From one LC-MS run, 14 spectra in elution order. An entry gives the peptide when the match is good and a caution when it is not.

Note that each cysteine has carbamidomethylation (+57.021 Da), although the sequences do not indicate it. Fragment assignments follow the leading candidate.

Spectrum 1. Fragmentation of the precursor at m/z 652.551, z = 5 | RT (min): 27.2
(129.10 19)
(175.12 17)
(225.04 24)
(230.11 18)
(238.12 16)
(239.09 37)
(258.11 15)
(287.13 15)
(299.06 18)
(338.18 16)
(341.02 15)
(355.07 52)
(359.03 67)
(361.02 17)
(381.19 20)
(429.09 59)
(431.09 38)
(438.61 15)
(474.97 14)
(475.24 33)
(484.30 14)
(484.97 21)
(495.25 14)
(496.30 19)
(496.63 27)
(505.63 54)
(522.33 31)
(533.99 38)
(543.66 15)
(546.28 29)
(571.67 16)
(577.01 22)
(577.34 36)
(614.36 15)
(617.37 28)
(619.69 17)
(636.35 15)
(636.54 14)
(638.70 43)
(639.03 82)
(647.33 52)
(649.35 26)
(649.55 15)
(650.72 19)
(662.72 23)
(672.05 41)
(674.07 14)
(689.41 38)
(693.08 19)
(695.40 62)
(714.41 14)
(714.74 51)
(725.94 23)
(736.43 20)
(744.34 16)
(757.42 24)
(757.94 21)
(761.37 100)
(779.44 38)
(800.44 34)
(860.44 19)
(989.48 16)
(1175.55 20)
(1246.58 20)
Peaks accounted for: 175.12 [y_1 +R], 338.18 [y_2 +Y], 475.24 [y_3 +H], 238.12 [y_3(2+)], 546.28 [y_4 +A], 647.33 [y_5 +T], 761.37 [y_6 +N], 381.19 [y_6(2+)], 860.44 [y_7 +V], 989.48 [y_8 +E], 495.25 [y_8(2+)], 1175.55 [y_10 +GE], 1246.58 [y_11 +A], 689.41 [b_12(2+)], 757.94 [b_13(2+) +H], 505.63 [b_13(3+)], 577.01 [b_15(3+) +IT], 619.69 [b_16(3+) +Q], 638.70 [b_17(3+) +G], 695.40 [b_19(3+) +VA], 714.41 [b_20(3+) +G], 757.42 [b_21(3+) +E], 800.44 [b_22(3+) +E], 744.34 [y_6-NH3], 230.11 [int TQ], 258.11 [int AGE], 287.13 [int TQG], 577.34 [b_15(3+)+i], 639.03 [b_17(3+)+i]
Best candidate: RGQRPAKPLLLM(ox)HITQGVAGEEVNTAHYR (prob. 0.99)
Matched intensity: 49%
Protein's organism: Escherichia coli

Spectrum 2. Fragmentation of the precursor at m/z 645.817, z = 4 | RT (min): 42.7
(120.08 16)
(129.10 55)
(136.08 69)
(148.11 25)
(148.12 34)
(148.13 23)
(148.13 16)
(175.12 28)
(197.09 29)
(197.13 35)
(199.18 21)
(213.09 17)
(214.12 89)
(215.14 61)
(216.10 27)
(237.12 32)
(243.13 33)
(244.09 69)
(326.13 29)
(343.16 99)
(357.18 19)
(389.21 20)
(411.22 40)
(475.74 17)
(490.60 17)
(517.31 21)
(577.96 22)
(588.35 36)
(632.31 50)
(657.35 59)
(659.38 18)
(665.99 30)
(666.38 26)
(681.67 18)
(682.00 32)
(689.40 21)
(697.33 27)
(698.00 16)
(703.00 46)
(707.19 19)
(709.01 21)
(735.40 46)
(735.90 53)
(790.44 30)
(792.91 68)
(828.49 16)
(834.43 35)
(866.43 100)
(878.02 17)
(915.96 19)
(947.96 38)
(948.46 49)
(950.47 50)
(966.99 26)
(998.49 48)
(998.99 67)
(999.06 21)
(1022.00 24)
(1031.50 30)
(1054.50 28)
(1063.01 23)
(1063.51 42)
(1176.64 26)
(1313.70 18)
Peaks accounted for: 175.12 [y_1 +R], 389.21 [y_3 +VD], 517.31 [y_4 +K], 588.35 [y_5 +A], 689.40 [y_6 +T], 790.44 [y_7 +T], 950.47 [y_8 +C], 475.74 [y_8(2+)], 1176.64 [y_10 +LI], 1313.70 [y_11 +H], 657.35 [y_11(2+)], 735.40 [y_13(2+) +GV], 490.60 [y_13(3+)], 792.91 [y_14(2+) +D], 866.43 [y_15(2+) +M(ox)], 577.96 [y_15(3+)], 947.96 [y_16(2+) +Y], 632.31 [y_16(3+)], 998.49 [y_17(2+) +T], 665.99 [y_17(3+)], 1063.01 [y_18(2+) +E], 709.01 [y_18(3+)], 214.12 [b_2 +VN], 343.16 [b_3 +E], 834.43 [y_15-CH4SO(2+)], 915.96 [y_16-CH4SO(2+)], 197.09 [b_2-NH3], 326.13 [b_3-NH3], 215.14 [int EI-CO], 216.10 [int NE-CO], 243.13 [int EI], 244.09 [int NE], 357.18 [int NEI], 136.08 [Y immonium], 735.90 [y_13(2+)+i], 948.46 [y_16(2+)+i], 998.99 [y_17(2+)+i], 1063.51 [y_18(2+)+i]
Best candidate: VNEIETYM(ox)DGVHLICTTAKVDR (prob. 0.99)
Matched intensity: 70%
Protein's organism: Escherichia coli

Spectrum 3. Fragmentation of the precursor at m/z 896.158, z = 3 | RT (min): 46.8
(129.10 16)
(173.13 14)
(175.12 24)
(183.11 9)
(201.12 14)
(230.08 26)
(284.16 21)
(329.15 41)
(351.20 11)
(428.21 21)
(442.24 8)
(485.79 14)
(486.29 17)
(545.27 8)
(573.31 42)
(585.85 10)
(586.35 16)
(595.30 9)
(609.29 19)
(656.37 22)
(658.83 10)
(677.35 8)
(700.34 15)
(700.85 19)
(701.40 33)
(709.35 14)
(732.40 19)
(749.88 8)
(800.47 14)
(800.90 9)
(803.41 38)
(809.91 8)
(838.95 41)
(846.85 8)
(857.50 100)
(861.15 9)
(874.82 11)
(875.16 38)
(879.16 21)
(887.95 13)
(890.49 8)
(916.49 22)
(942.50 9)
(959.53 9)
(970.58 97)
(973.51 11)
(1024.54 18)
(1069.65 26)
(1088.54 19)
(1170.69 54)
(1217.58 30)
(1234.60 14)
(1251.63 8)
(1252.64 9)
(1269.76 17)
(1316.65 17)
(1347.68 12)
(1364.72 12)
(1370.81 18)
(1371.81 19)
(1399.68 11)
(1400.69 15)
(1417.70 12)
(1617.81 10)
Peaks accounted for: 175.12 [y_1 +R], 573.31 [y_5], 701.40 [y_6 +K], 351.20 [y_6(2+)], 800.47 [y_7 +V], 857.50 [y_8 +G], 970.58 [y_9 +L], 485.79 [y_9(2+)], 1069.65 [y_10 +V], 1170.69 [y_11 +T], 585.85 [y_11(2+)], 1269.76 [y_12 +V], 1370.81 [y_13 +T], 442.24 [b_4], 656.37 [b_6 +TL], 803.41 [b_7 +M(ox)], 916.49 [b_8 +I], 973.51 [b_9 +G], 1088.54 [b_10 +D], 1217.58 [b_11 +E], 609.29 [b_11(2+)], 1316.65 [b_12 +V], 658.83 [b_12(2+)], 1417.70 [b_13 +T], 709.35 [b_13(2+)], 1617.81 [b_15 +VT], 1024.54 [b_10-CH4SO], 1399.68 [b_13-H2O], 700.34 [b_13-H2O(2+)], 749.88 [b_14-H2O(2+)], 800.90 [b_15-NH3(2+)], 874.82 [prec-CH4SO(3+)], 173.13 [int VT-CO], 183.11 [int VT-H2O], 201.12 [int VT], 486.29 [y_9(2+)+i], 700.85 [b_13-H2O(2+)+i], 1371.81 [y_13+i], 1400.69 [b_13-H2O+i]
Best candidate: RVGETLM(ox)IGDEVTVTVLGVKGNQVR (prob. 0.99)
Matched intensity: 68%
Protein's organism: Escherichia coli

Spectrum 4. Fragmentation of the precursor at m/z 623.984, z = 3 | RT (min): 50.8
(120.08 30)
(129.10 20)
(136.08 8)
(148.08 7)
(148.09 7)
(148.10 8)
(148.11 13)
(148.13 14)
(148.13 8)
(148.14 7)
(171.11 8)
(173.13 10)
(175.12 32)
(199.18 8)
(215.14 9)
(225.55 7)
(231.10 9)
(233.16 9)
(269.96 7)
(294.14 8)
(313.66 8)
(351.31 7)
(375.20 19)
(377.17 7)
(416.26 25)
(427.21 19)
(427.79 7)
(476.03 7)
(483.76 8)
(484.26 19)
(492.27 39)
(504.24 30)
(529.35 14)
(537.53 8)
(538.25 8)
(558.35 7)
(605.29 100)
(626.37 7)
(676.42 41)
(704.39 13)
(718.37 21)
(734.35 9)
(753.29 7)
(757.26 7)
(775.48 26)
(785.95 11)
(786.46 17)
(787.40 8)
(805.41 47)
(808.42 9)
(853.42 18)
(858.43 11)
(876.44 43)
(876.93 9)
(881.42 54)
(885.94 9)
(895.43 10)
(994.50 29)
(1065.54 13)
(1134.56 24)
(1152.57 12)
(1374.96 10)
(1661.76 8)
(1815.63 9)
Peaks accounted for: 175.12 [y_1 +R], 375.20 [y_3 +AE], 504.24 [y_4 +E], 605.29 [y_5 +T], 718.37 [y_6 +L], 805.41 [y_7 +S], 876.44 [y_8 +A], 885.94 [y_15(2+)], 734.35 [b_6], 881.42 [b_7 +F], 994.50 [b_8 +L], 1065.54 [b_9 +A], 1152.57 [b_10 +S], 294.14 [y_5-H2O(2+)], 787.40 [y_7-H2O], 858.43 [y_8-H2O], 876.93 [y_15-H2O(2+)], 1134.56 [b_10-H2O], 853.42 [a_7], 215.14 [int LT], 231.10 [int TE], 120.08 [F immonium]
Best candidate: VFERDSFLASLTEAER (prob. 0.99)
Matched intensity: 52%
Protein's organism: Escherichia coli

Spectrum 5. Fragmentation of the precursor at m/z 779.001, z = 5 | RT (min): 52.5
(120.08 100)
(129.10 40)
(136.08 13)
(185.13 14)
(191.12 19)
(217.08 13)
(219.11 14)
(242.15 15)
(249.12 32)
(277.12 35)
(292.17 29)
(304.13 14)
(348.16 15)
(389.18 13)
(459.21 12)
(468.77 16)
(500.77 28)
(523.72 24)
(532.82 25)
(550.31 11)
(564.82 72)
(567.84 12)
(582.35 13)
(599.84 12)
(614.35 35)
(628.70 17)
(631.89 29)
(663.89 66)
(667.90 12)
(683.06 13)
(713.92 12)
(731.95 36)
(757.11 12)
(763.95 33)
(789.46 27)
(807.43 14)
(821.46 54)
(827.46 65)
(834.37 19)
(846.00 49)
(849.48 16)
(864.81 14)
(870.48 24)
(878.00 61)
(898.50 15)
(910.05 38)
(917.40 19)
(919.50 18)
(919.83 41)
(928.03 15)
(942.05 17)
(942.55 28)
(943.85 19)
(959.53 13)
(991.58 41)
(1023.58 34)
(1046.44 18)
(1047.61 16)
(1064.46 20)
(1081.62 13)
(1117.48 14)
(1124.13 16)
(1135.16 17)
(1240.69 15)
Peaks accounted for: 564.82 [y_9(2+)], 614.35 [y_10(2+) +V], 663.89 [y_11(2+) +V], 763.95 [y_13(2+) +TV], 821.46 [y_14(2+) +D], 878.00 [y_15(2+) +L], 942.05 [y_16(2+) +K], 1023.58 [y_17(2+) +Y], 1240.69 [y_21(2+)], 827.46 [y_21(3+)], 870.48 [y_22(3+) +E], 919.50 [y_23(3+) +F], 185.13 [b_2 +LA], 242.15 [b_3 +G], 389.18 [b_4 +M(ox)], 834.37 [b_9], 1064.46 [b_11 +TE], 129.10 [y_1-H2O], 532.82 [y_9-CH4SO(2+)], 582.35 [y_10-CH4SO(2+)], 631.89 [y_11-CH4SO(2+)], 731.95 [y_13-CH4SO(2+)], 789.46 [y_14-CH4SO(2+)], 846.00 [y_15-CH4SO(2+)], 910.05 [y_16-CH4SO(2+)], 991.58 [y_17-CH4SO(2+)], 917.40 [b_10-H2O], 1046.44 [b_11-H2O], 1117.48 [b_12-H2O], 191.12 [int AF-CO], 217.08 [int DT], 219.11 [int AF], 249.12 [int FE-CO], 277.12 [int FE], 292.17 [int YK], 348.16 [int EAF], 120.08 [F immonium], 136.08 [Y immonium], 919.83 [y_23(3+)+i], 942.55 [y_16(2+)+i]
Best candidate: LAGM(ox)TGTADTEAFEFSSIYKLDTVVVPTNRPM(ox)IRK (prob. 0.90)
Matched intensity: 78%
Protein's organism: Escherichia coli

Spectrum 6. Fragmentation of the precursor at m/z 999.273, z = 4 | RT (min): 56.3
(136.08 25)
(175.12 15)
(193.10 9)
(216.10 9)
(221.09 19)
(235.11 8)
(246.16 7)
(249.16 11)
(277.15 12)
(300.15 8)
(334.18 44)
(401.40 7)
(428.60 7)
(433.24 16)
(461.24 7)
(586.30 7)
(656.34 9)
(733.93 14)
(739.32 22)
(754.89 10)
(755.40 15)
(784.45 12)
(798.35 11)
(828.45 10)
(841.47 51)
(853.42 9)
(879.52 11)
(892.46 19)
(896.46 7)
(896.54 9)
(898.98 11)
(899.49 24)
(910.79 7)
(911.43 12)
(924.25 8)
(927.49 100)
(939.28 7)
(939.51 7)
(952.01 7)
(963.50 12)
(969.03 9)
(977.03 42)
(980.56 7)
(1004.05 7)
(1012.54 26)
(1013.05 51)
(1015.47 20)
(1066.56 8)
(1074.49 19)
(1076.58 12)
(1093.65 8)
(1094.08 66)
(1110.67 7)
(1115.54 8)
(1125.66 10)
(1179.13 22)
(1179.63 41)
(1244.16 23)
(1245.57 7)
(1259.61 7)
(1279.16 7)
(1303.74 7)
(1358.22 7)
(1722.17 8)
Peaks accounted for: 175.12 [y_1 +R], 896.54 [y_9], 1110.67 [y_11 +LT], 733.93 [y_15(2+)], 784.45 [y_16(2+) +T], 841.47 [y_17(2+) +N], 898.98 [y_18(2+) +D], 927.49 [y_19(2+) +G], 977.03 [y_20(2+) +V], 1012.54 [y_21(2+) +A], 1094.08 [y_22(2+) +Y], 1179.13 [y_24(2+) +GI], 221.09 [b_2 +GY], 334.18 [b_3 +I], 433.24 [b_4 +V], 1066.56 [b_9], 754.89 [b_13(2+)], 879.52 [y_9-NH3], 980.56 [y_10-NH3], 1093.65 [y_11-NH3], 461.24 [b_8-NH3(2+)], 193.10 [a_2], 216.10 [int NT], 235.11 [int YA], 249.16 [int YI-CO], 277.15 [int YI], 300.15 [int IEG], 136.08 [Y immonium], 899.49 [y_18(2+)+i], 1013.05 [y_21(2+)+i], 1179.63 [y_24(2+)+i]
Best candidate: GYIVVDKYQNTNIEGIYAVGDNTGAVELTPVAVAAGRR (prob. 0.90)
Matched intensity: 68%
Protein's organism: Escherichia coli
Probable second peptide in the scan: VERAEAVCSQDAM(ox)DDIILASDVVM(ox)VAR, 3+, precursor 999.15. Ions: 246.16 [y_2], 656.34 [b_6], 755.40 [b_7], 892.46 [y_8], 1076.58 [y_10]

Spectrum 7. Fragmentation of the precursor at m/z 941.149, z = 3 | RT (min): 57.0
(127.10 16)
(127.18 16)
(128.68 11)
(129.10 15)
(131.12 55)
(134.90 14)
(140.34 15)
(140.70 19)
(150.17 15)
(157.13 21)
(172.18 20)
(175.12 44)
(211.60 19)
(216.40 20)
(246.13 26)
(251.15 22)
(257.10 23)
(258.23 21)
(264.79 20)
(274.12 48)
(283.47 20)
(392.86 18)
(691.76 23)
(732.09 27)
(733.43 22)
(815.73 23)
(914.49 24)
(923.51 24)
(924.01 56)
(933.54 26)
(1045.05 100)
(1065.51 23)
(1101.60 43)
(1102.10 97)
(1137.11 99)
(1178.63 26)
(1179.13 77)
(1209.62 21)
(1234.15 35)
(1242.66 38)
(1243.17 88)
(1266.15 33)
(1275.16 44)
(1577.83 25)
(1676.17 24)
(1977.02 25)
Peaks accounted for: 175.12 [y_1 +R], 733.43 [y_6], 933.54 [y_8 +SL], 923.51 [y_16(2+)], 1045.05 [y_18(2+) +NE], 1101.60 [y_19(2+) +I], 1137.11 [y_20(2+) +A], 274.12 [b_2 +LC], 1266.15 [y_22-NH3(2+)], 246.13 [a_2], 1102.10 [y_19(2+)+i]
Best candidate: LCQM(ox)AINELRLETGNESLQFIAVR (prob. 0.90)
Matched intensity: 37%
Protein's organism: Escherichia coli

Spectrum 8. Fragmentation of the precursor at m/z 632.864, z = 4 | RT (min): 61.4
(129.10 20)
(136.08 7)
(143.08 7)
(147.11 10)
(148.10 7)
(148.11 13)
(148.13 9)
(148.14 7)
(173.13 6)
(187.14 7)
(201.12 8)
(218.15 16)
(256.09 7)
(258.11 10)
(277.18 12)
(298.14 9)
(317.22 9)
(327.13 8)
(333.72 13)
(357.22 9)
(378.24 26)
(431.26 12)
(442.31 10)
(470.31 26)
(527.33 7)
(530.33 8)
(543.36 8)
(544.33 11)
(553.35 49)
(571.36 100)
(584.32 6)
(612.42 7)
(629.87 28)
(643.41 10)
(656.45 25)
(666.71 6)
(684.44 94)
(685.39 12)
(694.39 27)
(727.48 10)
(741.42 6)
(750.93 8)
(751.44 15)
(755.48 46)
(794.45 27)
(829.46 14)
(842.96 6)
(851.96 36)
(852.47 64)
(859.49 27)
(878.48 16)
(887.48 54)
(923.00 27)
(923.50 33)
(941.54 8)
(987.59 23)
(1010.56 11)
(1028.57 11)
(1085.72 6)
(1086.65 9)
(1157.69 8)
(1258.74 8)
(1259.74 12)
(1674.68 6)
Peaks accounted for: 147.11 [y_1 +K], 218.15 [y_2 +A], 317.22 [y_3 +V], 431.26 [y_4 +N], 530.33 [y_5 +V], 643.41 [y_6 +L], 859.49 [y_8 +SE], 987.59 [y_9 +K], 1086.65 [y_10 +V], 1157.69 [y_11 +A], 1258.74 [y_12 +T], 629.87 [y_12(2+)], 694.39 [y_13(2+) +E], 750.93 [y_14(2+) +I], 794.45 [y_15(2+) +S], 851.96 [y_16(2+) +D], 887.48 [y_17(2+) +A], 923.00 [y_18(2+) +A], 357.22 [b_3 +RVT], 470.31 [b_4 +I], 571.36 [b_5 +T], 684.44 [b_6 +I], 755.48 [b_7 +A], 378.24 [b_7(2+)], 941.54 [b_9 +AD], 1028.57 [b_10 +S], 129.10 [y_1-H2O], 201.12 [y_2-NH3], 685.39 [y_13-H2O(2+)], 842.96 [y_16-H2O(2+)], 878.48 [y_17-H2O(2+)], 553.35 [b_5-H2O], 277.18 [b_5-H2O(2+)], 333.72 [b_6-H2O(2+)], 1010.56 [b_10-H2O], 442.31 [a_4], 543.36 [a_5], 656.45 [a_6], 727.48 [a_7], 143.08 [int AA], 258.11 [int AAD], 852.47 [y_16(2+)+i], 923.50 [y_18(2+)+i], 1259.74 [y_12+i]
Best candidate: RVTITIAADSIETAVKSELVNVAK (prob. 0.99)
Matched intensity: 86%
Protein's organism: Escherichia coli

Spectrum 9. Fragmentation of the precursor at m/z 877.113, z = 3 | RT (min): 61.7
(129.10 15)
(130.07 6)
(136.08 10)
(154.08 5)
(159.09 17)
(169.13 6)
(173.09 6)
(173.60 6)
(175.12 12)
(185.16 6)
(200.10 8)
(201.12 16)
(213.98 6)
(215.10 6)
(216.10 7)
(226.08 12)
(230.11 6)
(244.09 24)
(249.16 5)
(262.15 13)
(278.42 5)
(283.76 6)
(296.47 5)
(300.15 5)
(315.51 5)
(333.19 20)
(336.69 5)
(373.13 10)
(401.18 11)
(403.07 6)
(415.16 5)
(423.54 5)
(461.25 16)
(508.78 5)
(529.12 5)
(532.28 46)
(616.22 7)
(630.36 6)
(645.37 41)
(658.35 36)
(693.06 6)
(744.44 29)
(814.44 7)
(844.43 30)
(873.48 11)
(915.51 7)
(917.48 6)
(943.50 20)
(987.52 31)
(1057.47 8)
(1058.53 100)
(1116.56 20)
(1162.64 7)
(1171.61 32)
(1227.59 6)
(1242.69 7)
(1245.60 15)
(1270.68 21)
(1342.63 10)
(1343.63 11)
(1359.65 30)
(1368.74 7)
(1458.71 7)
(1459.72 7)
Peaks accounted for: 175.12 [y_1 +R], 262.15 [y_2 +S], 333.19 [y_3 +A], 461.25 [y_4 +Q], 532.28 [y_5 +A], 645.37 [y_6 +I], 744.44 [y_7 +V], 873.48 [y_8 +E], 987.52 [y_9 +N], 1116.56 [y_10 +E], 1245.60 [y_11 +E], 1359.65 [y_12 +N], 1458.71 [y_13 +V], 658.35 [b_6], 844.43 [b_7 +W], 943.50 [b_8 +V], 1058.53 [b_9 +D], 1171.61 [b_10 +I], 1270.68 [b_11 +V], 1227.59 [y_11-H2O], 1342.63 [y_12-NH3], 630.36 [a_6], 915.51 [a_8], 1242.69 [a_11], 200.10 [int AQ], 215.10 [int VD], 216.10 [int NE-CO], 226.08 [int NE-H2O], 244.09 [int NE], 373.13 [int NEE], 401.18 [int WVD], 159.09 [W immonium], 1343.63 [y_12-NH3+i], 1459.72 [y_13+i]
Best candidate: RLASTEWVDIVNEENEVIAQASR (prob. 0.99)
Matched intensity: 77%
Protein's organism: Escherichia coli

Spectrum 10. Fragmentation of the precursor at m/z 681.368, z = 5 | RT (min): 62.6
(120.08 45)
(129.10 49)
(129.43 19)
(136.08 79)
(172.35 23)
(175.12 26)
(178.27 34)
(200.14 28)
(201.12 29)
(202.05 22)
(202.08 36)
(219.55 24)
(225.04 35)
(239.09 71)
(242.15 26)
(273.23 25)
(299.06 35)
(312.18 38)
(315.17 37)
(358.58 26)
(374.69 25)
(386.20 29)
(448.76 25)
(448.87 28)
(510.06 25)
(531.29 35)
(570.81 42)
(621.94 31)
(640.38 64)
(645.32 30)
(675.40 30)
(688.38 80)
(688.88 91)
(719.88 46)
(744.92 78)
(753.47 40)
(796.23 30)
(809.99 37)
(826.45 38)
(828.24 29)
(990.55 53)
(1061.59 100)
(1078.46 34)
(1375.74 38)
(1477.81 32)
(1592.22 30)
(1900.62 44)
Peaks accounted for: 175.12 [y_1 +R], 312.18 [y_2 +H], 675.40 [y_5 +HLI], 990.55 [y_8 +SEV], 1061.59 [y_9 +A], 531.29 [y_9(2+)], 1375.74 [y_12 +SNI], 688.38 [y_12(2+)], 744.92 [y_13(2+) +L], 826.45 [y_14(2+) +Y], 640.38 [b_6], 753.47 [b_7 +I], 719.88 [b_15(2+)], 315.17 [int LSN], 386.20 [int NTAV], 136.08 [Y immonium], 688.88 [y_12(2+)+i]
Best candidate: NQKVAVIGGGNTAVEEALYLSNIASEVHLIHR (prob. 0.90)
Matched intensity: 48%
Protein's organism: Escherichia coli

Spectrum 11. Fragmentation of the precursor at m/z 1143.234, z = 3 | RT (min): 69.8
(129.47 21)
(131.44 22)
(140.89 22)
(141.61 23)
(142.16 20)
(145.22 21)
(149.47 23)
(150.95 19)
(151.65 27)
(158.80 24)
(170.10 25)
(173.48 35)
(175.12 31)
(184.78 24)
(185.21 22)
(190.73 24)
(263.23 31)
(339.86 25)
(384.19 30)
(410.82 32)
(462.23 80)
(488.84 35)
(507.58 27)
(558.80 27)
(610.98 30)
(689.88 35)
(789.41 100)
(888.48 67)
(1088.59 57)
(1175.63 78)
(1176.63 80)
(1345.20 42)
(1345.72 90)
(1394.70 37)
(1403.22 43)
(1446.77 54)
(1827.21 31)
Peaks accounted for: 175.12 [y_1 +R], 462.23 [y_4 +SAE], 789.41 [y_7 +VLD], 888.48 [y_8 +V], 1088.59 [y_10 +SL], 1175.63 [y_11 +S], 1446.77 [y_14 +TGL], 1345.20 [y_25(2+)], 1176.63 [y_11+i], 1345.72 [y_25(2+)+i]
Best candidate: FTDM(ox)IDGQTITRQTDELTGLSSLVVLDSAER (prob. 0.90)
Matched intensity: 48%
Protein's organism: Escherichia coli

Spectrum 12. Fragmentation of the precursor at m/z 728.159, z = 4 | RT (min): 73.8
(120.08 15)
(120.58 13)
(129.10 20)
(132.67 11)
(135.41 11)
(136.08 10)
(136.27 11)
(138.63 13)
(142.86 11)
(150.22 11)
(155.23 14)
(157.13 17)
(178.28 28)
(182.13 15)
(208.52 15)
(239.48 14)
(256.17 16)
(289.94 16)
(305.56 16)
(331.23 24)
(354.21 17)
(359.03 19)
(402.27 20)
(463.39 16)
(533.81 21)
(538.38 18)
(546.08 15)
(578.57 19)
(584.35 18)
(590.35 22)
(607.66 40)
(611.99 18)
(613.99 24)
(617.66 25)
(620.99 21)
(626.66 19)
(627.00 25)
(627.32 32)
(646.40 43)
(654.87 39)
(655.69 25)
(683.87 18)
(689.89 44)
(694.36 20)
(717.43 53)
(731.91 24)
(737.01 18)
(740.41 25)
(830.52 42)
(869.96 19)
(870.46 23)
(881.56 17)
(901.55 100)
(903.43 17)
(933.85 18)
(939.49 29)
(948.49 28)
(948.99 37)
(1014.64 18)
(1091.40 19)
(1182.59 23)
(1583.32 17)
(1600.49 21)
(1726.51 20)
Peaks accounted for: 331.23 [y_3 +ALK], 402.27 [y_4 +A], 646.40 [y_6 +MI], 717.43 [y_7 +A], 830.52 [y_8 +L], 901.55 [y_9 +A], 1014.64 [y_10 +I], 584.35 [b_5], 689.89 [b_13(2+)], 740.41 [b_14(2+) +T], 948.49 [b_19(2+)], 129.10 [y_1-H2O], 939.49 [b_19-H2O(2+)], 256.17 [int ALA], 948.99 [b_19(2+)+i]
Best candidate: RGEIKPGDVLIEATSGNTGIALAMIAALK (prob. 0.90)
Matched intensity: 36%
Protein's organism: Escherichia coli

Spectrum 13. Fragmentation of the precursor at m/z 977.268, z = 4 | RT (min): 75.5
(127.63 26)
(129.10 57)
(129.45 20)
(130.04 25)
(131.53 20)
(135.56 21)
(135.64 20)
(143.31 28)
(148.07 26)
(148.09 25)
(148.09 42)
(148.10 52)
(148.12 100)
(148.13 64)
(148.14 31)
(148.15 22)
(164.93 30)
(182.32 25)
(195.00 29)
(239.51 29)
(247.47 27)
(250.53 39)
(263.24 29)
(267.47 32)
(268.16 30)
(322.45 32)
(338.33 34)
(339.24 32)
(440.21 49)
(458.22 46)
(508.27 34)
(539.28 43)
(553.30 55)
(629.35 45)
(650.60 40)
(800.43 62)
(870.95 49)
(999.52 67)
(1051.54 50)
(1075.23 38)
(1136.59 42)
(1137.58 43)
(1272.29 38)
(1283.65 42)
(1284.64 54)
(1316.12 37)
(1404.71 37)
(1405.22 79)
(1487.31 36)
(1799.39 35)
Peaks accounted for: 800.43 [y_7], 999.52 [y_9 +AQ], 1136.59 [y_10 +H], 1283.65 [y_11 +F], 870.95 [y_16(2+)], 1404.71 [y_27(2+)], 458.22 [b_5], 440.21 [b_5-H2O], 553.30 [b_6-H2O], 539.28 [int PGVIGD], 1137.58 [y_10+i], 1405.22 [y_27(2+)+i]
Best candidate: AGIDTIIAAGSKPGVIGDVMEGISVGTLFHAQATPLENR (prob. 0.60)

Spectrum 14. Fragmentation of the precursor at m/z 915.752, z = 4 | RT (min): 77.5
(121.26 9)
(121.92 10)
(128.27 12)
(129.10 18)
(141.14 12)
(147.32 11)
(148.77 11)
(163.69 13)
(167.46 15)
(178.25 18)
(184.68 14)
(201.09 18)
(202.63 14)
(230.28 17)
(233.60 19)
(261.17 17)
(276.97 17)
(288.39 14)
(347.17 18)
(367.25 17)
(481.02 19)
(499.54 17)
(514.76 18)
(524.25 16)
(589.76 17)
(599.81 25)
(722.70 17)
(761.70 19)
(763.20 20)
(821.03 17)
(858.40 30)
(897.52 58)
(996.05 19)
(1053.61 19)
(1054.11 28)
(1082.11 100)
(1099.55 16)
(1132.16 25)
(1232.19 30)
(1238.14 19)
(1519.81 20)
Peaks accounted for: 897.52 [y_17(2+)], 1053.61 [y_20(2+) +VNV], 1082.11 [y_21(2+) +G], 858.40 [b_8], 1099.55 [b_11 +IGA], 129.10 [y_1-H2O], 1054.11 [y_20(2+)+i]
Best candidate: CDLIADGIIGAVAEVGVNVPVVVRLEGNNAELGAKK (prob. 0.60)

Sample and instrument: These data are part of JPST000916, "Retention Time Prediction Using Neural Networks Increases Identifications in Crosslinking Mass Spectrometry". Species sampled: Escherichia coli. E. coli K-12 lysate SEC-fractionated, crosslinked with DSS, pooled, reduced/alkylated, LysC/trypsin digested, SCX and hSAX fractionated; nano-RP C18 50 cm LC, Q Exactive HF (or Fusion Lumos), top10 stepped-HCD, precursors z=3-6. Sample details: material: Fanconi anaemia monoubiquitin ligase complex; extract: SCX fractionation; fraction: SCX 25 to 28. Proteolytic enzyme: trypsin.